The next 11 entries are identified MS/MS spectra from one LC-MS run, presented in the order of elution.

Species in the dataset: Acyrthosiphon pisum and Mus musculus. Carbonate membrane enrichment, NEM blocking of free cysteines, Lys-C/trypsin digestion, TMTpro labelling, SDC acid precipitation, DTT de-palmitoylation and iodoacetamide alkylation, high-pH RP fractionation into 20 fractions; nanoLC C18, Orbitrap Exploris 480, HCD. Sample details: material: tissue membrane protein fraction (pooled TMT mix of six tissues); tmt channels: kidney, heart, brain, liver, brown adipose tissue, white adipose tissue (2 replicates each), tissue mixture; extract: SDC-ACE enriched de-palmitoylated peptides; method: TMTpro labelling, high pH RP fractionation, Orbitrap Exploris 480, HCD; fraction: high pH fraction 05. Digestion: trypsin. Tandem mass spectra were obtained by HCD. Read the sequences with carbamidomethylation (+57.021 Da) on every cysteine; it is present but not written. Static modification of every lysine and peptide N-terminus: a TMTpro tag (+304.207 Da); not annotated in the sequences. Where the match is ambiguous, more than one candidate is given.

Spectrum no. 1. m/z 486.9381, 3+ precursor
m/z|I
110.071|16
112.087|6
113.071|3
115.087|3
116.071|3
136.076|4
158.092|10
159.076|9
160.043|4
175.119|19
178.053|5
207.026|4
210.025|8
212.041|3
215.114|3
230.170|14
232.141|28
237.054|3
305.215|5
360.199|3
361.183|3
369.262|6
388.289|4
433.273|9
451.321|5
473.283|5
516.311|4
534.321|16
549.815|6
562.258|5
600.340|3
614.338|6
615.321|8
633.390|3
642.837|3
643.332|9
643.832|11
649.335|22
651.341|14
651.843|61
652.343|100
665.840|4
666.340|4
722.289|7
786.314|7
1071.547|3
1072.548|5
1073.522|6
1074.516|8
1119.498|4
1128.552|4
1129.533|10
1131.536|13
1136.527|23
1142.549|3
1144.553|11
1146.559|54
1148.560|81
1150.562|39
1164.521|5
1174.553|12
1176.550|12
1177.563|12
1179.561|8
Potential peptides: {"KCSNEGR": "90%"}
Mods: only the fixed ones; Formula: C47[13C]14H105N15[15N]4O19S; Precursor mass error: +1.3 ppm; Explained intensity: 13%; Protein: Syndetin (Vps50, Q8CI71)
Assignments: imm. R-NH3 = 112.087; y1-NH3 = 158.092; y1 = 175.119; y2-NH3 = 215.114; y2 = 232.141; tag ion = 305.215; y3 = 361.183; b1^2+ = 369.262; b4^2+ = 549.815; y5 = 562.258; b5^2+ = 614.338; y6 = 722.289

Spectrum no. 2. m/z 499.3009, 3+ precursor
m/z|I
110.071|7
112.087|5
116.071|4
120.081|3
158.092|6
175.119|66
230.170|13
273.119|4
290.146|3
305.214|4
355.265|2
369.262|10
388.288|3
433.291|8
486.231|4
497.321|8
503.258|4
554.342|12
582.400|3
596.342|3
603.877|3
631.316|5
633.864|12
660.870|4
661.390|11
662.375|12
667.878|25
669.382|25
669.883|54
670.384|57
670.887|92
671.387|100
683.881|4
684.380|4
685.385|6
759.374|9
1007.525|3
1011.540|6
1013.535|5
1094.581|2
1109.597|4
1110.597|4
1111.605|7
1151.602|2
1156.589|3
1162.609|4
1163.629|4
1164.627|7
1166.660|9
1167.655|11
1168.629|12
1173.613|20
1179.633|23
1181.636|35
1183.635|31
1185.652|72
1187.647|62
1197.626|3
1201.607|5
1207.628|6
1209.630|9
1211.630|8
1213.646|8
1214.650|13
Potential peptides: {"KQQNVDR": "99%"}
Mods: only the fixed ones; Formula: C51[13C]14H112N16[15N]4O19; Precursor mass error: +3.0 ppm; Explained intensity: 16%; Protein: Dehydrogenase/reductase SDR family member 4 (Dhrs4, Q99LB2)
Assignments: imm. R-NH3 = 112.087; y1-NH3 = 158.092; y1 = 175.119; y2-NH3 = 273.119; y2 = 290.146; tag ion = 305.214; b1^2+ = 369.262; b2^2+ = 433.291; y4-NH3 = 486.231; b3^2+ = 497.321; y4 = 503.258; b4^2+ = 554.342; b5^2+ = 603.877; y5 = 631.316; b6^2+ = 661.390; y6 = 759.374

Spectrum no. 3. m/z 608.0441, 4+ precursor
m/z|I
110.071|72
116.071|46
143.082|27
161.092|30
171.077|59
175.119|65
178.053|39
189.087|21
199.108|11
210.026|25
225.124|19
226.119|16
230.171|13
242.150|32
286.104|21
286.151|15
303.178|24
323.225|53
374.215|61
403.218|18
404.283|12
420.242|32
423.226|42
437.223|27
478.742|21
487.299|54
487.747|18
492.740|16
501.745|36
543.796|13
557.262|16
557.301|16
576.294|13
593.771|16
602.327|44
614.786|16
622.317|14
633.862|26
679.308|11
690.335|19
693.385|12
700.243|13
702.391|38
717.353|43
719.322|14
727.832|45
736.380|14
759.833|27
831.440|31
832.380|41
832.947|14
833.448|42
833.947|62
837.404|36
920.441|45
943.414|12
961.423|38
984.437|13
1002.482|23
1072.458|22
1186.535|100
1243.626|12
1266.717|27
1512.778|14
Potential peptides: {"LQASSEGHEPQEDDDLAQR": "99%"}
Mods: only the fixed ones; Formula: C93[13C]7H158N28[15N]2O40; Precursor mass error: +1.9 ppm; Explained intensity: 35%; Protein: Small ribosomal subunit protein mS23 (Mrps23, Q8VE22)
Assignments: imm. H = 110.071; y1 = 175.119; y2-NH3 = 286.151; y2 = 303.178; y3 = 374.215; y4 = 487.299; y10^2+ = 593.771; y5 = 602.327; b9^2+ = 622.317; int. PQEDDD = 700.243; y6 = 717.353; y7 = 832.380; y8-H2O = 943.414; y8 = 961.423; y9-NH3 = 1072.458; y10 = 1186.535; b9 = 1243.626

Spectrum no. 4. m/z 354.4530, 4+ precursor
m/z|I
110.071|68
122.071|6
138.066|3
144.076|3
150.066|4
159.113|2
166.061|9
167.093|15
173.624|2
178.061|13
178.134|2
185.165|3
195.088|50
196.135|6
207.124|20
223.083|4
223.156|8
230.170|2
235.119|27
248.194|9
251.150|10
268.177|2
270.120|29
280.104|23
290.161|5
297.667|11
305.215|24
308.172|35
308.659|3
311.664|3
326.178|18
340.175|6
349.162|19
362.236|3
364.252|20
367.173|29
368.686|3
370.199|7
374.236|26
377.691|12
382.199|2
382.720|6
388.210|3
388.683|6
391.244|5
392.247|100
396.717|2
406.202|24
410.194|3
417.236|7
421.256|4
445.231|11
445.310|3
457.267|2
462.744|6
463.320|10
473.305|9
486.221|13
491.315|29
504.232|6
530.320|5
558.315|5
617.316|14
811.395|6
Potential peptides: {"SVIGHLHPHGG": "99%"}
Mods: only the fixed ones; Formula: C57[13C]7H100N18[15N]2O16; Precursor mass error: +1.9 ppm; Explained intensity: 71%; Protein: Isocitrate dehydrogenase [NAD] subunit, mitochondrial (Idh3b, Q91VA7)
Assignments: imm. H = 110.071; int. GH-CO = 167.093; int. GH = 195.088; int. HP-CO = 207.124; int. HL-CO = 223.156; int. HP = 235.119; int. HL = 251.150; y3 = 270.120; tag ion = 305.215; int. IGH = 308.172; y4-H2O = 349.162; a1 = 364.252; y4 = 367.173; y7^2+ = 377.691; int. HLH = 388.210; b1 = 392.247; y8^2+ = 406.202; int. IGHL = 421.256; int. GHLH = 445.231; y9^2+ = 462.744; a2 = 463.320; b2-H2O = 473.305; b2 = 491.315; y5 = 504.232; y6 = 617.316; y8 = 811.395

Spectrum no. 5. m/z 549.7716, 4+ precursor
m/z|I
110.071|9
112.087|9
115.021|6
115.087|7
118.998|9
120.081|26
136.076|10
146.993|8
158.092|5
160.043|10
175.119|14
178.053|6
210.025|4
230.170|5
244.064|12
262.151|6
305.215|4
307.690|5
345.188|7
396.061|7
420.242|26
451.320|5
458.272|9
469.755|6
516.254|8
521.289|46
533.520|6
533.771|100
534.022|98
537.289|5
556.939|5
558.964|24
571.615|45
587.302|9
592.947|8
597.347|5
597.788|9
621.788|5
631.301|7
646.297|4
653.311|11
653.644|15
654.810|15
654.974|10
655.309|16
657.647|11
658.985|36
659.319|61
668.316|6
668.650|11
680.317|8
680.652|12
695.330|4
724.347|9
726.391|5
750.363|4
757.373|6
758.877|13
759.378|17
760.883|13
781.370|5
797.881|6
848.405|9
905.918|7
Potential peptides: {"DTFRNYCQERLM(+15.99)SR": "99%"}
Mods: oxidation on M12; Formula: C85[13C]7H147N27[15N]2O29S2; Precursor mass error: +1.7 ppm; Explained intensity: 42%; Protein: Glutaryl-CoA dehydrogenase, mitochondrial (Gcdh, Q60759)
Assignments: imm. R-NH3 = 112.087; imm. F = 120.081; imm. Y = 136.076; y1-NH3 = 158.092; y1 = 175.119; y2 = 262.151; tag ion = 305.215; y3-CH4SO = 345.188; b1 = 420.242; y4-CH4SO = 458.272; b5^2+ = 469.755; b2 = 521.289; precursor-CH4SO^4+ = 533.771; precursor-CH4SO^4+ isotope = 534.022; y13^3+ = 592.947; b7^2+ = 631.301; b8^2+ = 695.330

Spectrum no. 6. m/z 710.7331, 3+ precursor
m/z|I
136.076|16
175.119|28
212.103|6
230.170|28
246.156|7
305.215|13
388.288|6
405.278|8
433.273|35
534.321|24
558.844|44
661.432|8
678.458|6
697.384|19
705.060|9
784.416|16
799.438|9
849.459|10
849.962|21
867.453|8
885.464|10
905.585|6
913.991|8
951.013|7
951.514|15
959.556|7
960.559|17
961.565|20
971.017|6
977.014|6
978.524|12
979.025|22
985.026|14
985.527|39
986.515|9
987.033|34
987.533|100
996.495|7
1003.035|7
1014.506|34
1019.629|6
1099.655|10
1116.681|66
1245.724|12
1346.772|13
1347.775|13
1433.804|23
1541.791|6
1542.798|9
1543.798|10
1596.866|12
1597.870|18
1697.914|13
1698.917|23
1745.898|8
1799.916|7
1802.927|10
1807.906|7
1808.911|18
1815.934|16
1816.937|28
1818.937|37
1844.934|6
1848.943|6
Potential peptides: {"QTYSTEPNNLKAR": "99%"}
Mods: only the fixed ones; Formula: C80[13C]14H154N22[15N]4O29; Precursor mass error: +2.3 ppm; Explained intensity: 49%; Protein: Large ribosomal subunit protein eL28 (Rpl28, P41105)
Assignments: imm. Y = 136.076; y1 = 175.119; int. PN = 212.103; y2 = 246.156; tag ion = 305.215; a1 = 405.278; b1 = 433.273; b2 = 534.321; y7^2+ = 558.844; y3-NH3 = 661.432; y3 = 678.458; b3 = 697.384; precursor-NH3^3+ = 705.060; b4 = 784.416; y12^2+ = 849.459; b5-H2O = 867.453; b5 = 885.464; y5 = 905.585; a6 = 986.515; b6-H2O = 996.495; b6 = 1014.506; y6 = 1019.629; y7-NH3 = 1099.655; y7 = 1116.681; y8 = 1245.724; y9 = 1346.772; y9 isotope = 1347.775; y10 = 1433.804; y11 = 1596.866; y11 isotope = 1597.870; y12 = 1697.914; y12 isotope = 1698.917

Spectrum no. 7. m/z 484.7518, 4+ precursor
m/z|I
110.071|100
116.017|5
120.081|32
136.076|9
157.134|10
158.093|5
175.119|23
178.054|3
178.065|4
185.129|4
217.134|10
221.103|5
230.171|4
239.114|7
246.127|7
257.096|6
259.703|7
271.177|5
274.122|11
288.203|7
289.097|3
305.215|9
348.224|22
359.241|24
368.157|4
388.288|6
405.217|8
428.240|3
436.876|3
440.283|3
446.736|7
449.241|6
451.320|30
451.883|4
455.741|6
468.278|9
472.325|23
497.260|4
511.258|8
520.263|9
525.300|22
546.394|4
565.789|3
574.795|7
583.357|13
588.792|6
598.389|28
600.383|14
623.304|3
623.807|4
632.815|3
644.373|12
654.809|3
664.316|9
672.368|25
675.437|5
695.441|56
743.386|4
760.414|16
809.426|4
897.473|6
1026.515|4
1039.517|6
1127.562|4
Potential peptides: {"YGFHTEHCQLALR": "99%"}
Mods: only the fixed ones; Formula: C80[13C]7H131N23[15N]2O23S; Precursor mass error: +1.8 ppm; Explained intensity: 65%; Protein: Putative ATP-dependent RNA helicase DHX57 (Dhx57, Q6P5D3)
Assignments: imm. H = 110.071; imm. F = 120.081; imm. Y = 136.076; int. LA-CO = 157.134; y1-NH3 = 158.093; y1 = 175.119; int. LA = 185.129; int. HT-H2O = 221.103; int. HT = 239.114; y2-NH3 = 271.177; y2 = 288.203; int. CQ = 289.097; tag ion = 305.215; y3 = 359.241; int. HTE = 368.157; b4^2+ = 405.217; a1 = 440.283; b5-H2O^2+ = 446.736; y7^2+ = 449.241; b5^2+ = 455.741; b1 = 468.278; y4 = 472.325; b6-H2O^2+ = 511.258; b6^2+ = 520.263; b2 = 525.300; y5-NH3 = 583.357; b7^2+ = 588.792; y5 = 600.383; y10-H2O^2+ = 623.807; y10^2+ = 632.815; a3 = 644.373; b3 = 672.368; y6-NH3 = 743.386; y6 = 760.414; b4 = 809.426; y7 = 897.473; y8 = 1026.515; b6 = 1039.517; y9 = 1127.562

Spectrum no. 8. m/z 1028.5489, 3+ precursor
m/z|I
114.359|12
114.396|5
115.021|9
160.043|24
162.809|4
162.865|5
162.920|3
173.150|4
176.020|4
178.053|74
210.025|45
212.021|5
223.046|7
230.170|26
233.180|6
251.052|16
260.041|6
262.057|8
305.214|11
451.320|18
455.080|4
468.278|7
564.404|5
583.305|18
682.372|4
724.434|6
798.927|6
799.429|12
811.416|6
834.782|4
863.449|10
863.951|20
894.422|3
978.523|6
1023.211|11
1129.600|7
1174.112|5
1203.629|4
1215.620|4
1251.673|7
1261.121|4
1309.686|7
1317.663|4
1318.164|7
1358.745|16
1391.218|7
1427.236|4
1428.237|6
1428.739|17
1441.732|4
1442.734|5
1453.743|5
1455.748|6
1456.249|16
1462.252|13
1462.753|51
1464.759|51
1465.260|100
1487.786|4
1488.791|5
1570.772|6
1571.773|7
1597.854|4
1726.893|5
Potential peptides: {"YDVEKDEPVRDANGYCIK": "90%"}
Mods: only the fixed ones; Formula: C117[13C]21H218N28[15N]6O42S; Precursor mass error: +1.1 ppm; Explained intensity: 18%; Protein: Long-chain fatty acid transport protein 2 (Slc27a2, O35488)
Assignments: tag ion = 305.214; y1 = 451.320; b1 = 468.278; y2 = 564.404; b2 = 583.305; b3 = 682.372; y3 = 724.434; y11^2+ = 798.927; b4 = 811.416; y12^2+ = 863.449; y12^2+ isotope = 863.951; y7 = 1129.600; b6 = 1358.745; b7 = 1487.786; b7 isotope = 1488.791

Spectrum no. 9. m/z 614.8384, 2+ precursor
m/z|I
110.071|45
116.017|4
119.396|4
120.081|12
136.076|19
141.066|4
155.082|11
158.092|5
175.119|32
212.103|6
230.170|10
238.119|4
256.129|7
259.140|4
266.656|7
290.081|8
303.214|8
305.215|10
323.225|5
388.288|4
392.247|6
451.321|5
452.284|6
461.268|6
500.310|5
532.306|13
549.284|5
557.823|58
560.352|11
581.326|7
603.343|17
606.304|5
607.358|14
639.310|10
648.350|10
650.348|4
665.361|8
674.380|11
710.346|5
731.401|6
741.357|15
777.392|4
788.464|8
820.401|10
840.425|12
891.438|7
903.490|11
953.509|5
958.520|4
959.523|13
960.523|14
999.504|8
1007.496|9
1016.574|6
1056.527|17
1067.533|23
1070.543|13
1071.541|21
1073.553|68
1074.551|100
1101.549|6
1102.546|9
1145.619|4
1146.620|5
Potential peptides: {"FECVLTR": "90%"}
Mods: only the fixed ones; Formula: C48[13C]7H90N12[15N]2O15S; Precursor mass error: +1.3 ppm; Explained intensity: 15%; Protein: Titin (Ttn, A2ASS6)
Assignments: imm. F = 120.081; y1-NH3 = 158.092; y1 = 175.119; y2-NH3 = 259.140; tag ion = 305.215; b1 = 452.284; b2 = 581.326; y5 = 648.350; b3 = 741.357; y6 = 777.392; b4 = 840.425; b5 = 953.509

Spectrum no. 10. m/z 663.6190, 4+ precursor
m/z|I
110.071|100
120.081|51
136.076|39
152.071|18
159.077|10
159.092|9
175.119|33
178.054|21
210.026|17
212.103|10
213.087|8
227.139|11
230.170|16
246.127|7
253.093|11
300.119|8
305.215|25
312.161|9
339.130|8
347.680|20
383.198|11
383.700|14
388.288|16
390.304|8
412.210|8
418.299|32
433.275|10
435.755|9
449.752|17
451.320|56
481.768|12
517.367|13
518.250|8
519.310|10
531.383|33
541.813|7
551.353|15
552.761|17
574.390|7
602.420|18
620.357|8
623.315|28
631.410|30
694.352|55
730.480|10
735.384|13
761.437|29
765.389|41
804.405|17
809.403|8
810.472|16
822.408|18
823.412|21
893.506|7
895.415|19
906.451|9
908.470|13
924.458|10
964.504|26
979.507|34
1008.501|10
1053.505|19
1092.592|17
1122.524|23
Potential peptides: {"DVTDCLLIEM(+15.99)EKEK": "90%"}
Mods: oxidation on M10; Formula: C96[13C]21H198N20[15N]6O37S2; Precursor mass error: +3.4 ppm; Explained intensity: 11%; Protein: Cytochrome P450 2E1 (Cyp2e1, Q05421)
Assignments: tag ion = 305.215; y1 = 451.320; b2 = 519.310; b3 = 620.357; b4 = 735.384; b5 = 895.415; b6 = 1008.501

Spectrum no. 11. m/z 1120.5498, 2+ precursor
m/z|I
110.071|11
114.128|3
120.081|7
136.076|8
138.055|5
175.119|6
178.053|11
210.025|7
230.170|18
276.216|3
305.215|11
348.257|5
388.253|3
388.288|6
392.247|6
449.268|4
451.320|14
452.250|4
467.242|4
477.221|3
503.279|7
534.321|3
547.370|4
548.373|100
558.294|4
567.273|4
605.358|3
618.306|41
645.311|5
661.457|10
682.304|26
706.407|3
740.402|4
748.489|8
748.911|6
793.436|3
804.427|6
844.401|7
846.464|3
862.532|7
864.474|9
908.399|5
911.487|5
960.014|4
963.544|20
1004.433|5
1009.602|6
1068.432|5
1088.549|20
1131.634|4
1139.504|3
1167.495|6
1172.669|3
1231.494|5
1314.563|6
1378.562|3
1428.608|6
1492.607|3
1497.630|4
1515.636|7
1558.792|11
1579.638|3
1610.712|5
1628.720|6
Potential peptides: {"M(+15.99)DDPECYFNSLPK": "99%"}
Mods: oxidation on M1; Formula: C86[13C]14H152N18[15N]4O31S2; Precursor mass error: +2.9 ppm; Explained intensity: 65%; Protein: Kynurenine--oxoglutarate transaminase 3 (Kyat3, Q71RI9)
Assignments: imm. F = 120.081; imm. Y = 136.076; tag ion = 305.215; y1 = 451.320; b1 = 452.250; b2-CH4SO = 503.279; y2 = 548.373; b2 = 567.273; b3-CH4SO = 618.306; y3 = 661.457; b3 = 682.304; y4 = 748.489; b5-CH4SO = 844.401; y5 = 862.532; b5 = 908.399; b6-CH4SO = 1004.433; y6 = 1009.602; b6 = 1068.432; precursor-CH4SO^2+ = 1088.549; b7-CH4SO = 1167.495; y7 = 1172.669; b7 = 1231.494; b8-CH4SO = 1314.563; b8 = 1378.562; b9-CH4SO = 1428.608; b9 = 1492.607; b10-CH4SO = 1515.636; y10 = 1558.792; b10 = 1579.638; b11-CH4SO = 1628.720